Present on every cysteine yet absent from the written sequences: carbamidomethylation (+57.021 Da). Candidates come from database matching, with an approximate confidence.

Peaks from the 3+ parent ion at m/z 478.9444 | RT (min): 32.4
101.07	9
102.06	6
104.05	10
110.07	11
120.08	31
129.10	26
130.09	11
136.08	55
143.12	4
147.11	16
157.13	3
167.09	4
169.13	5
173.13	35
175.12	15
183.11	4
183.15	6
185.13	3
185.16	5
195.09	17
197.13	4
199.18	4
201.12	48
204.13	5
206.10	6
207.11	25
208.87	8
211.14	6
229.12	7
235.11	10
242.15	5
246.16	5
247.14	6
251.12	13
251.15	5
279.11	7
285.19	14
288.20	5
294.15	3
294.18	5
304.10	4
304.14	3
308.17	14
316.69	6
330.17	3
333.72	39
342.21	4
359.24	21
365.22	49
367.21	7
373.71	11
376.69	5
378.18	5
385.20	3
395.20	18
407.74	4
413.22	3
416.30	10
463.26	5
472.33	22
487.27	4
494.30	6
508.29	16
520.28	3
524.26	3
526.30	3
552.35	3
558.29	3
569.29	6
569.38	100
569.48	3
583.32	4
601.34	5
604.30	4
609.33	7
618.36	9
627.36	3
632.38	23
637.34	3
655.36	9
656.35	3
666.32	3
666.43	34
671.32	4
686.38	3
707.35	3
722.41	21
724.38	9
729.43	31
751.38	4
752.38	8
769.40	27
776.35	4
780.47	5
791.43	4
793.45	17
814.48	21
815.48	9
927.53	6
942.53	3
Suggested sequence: TVGHIFNPPIIAR, probability 99%
Theoretical neutral mass: 1433.8143 Da | Explained intensity: 49% | Bonds covered: 10 of 12 | Measured neutral mass: 1433.811 Da | Order not fixed by the main ion series: T1-V2, G3-H4
Fragment ions: {"immonium H": 110.07, "immonium F": 120.08, "internal IA-28": 157.13, "internal GH-28": 167.09, "a2": 173.13, "y1": 175.12, "b2-18": 183.11, "internal PI-28": 183.15, "internal IA": 185.13, "internal GH": 195.09, "b2": 201.12, "internal PI": 211.14, "y2": 246.16, "internal HI": 251.15, "y5(2+)": 285.19, "internal GHI": 308.17, "y6(2+)": 333.72, "y3-17": 342.21, "y3": 359.24, "a4": 367.21, "b7-17(2+)": 376.69, "b7(2+)": 385.20, "b4": 395.20, "y4": 472.33, "b5": 508.29, "y5-17": 552.35, "y5": 569.38, "a6": 627.36, "b6-18": 637.34, "b6": 655.36, "y6": 666.43, "b7-18": 751.38, "b7-17": 752.38, "b7": 769.40, "y7": 780.47, "y8": 927.53}
Probably co-isolated: MFVLQPVSDIRK [z=3] - y1 147.11, b2 279.11, b3 378.18, y3 416.30, y5 618.36, y7 814.48, y8 942.53

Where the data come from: In terms of species, the sample is from Pocillopora acuta. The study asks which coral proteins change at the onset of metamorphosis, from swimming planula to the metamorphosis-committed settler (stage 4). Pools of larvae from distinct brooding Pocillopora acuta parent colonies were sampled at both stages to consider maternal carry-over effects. Pools of 10 larvae extracted with TFA and neutralised with Tris, reduced (TCEP), alkylated (chloroacetamide), trypsin-digested and C18-desalted. NanoLC on CSH C18 with a 45 min gradient, Q Exactive HF, positive ESI, Top20 DDA. Sample conditions: material: whole larvae (pool of 10); time: stage 4 settler. enzyme=trypsin. Fragmentation was carried out by HCD, with Q Exactive HF as the instrument.